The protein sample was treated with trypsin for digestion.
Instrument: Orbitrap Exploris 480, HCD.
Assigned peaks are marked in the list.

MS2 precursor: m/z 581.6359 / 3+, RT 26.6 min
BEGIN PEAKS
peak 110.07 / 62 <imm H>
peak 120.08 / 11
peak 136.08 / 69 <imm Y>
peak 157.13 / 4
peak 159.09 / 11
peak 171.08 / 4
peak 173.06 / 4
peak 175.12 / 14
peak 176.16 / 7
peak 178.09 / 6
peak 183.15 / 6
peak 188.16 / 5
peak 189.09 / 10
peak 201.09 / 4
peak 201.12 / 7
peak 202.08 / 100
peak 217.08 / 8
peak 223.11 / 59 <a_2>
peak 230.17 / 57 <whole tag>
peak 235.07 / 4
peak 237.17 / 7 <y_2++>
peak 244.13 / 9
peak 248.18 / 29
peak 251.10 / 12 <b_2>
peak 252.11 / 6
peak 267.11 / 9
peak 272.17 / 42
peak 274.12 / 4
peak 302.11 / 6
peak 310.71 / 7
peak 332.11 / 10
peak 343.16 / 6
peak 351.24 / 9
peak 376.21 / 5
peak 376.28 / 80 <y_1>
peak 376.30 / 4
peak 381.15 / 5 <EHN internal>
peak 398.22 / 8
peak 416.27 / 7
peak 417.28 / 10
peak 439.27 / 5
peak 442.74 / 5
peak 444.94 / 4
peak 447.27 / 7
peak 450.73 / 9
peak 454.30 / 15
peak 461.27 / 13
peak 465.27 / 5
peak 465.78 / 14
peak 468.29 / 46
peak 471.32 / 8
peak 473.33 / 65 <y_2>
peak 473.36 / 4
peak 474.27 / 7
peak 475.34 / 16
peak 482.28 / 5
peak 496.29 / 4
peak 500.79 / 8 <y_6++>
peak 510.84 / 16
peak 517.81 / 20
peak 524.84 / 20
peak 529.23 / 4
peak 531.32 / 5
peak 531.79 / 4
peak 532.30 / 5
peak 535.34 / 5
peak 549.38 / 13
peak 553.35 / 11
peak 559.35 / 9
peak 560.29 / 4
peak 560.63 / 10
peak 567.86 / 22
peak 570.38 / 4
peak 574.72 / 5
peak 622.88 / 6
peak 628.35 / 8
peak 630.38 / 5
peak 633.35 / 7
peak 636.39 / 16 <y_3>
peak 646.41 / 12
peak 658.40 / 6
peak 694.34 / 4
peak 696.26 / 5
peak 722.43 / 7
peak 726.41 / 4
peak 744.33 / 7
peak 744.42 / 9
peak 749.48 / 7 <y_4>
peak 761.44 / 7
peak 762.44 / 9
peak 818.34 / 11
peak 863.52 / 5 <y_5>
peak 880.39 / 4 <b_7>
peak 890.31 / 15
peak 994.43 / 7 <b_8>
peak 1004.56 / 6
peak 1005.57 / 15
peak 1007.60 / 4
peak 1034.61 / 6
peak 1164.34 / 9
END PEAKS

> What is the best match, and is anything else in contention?
1. SYYSIEHNIYPK[TMT6plex] - firm, 99%

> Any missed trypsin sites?
There are none.

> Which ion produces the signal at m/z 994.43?
The peak at m/z 994.43 is assigned to b_8, which represents the first 8 residues (SYYSIEHN), charge 1+.

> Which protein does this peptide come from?
arginine deiminase (AOB46_15270, A0A0N0ZUU9, Chryseobacterium indologenes), residues 37 to 48 (shared; other genes: 2).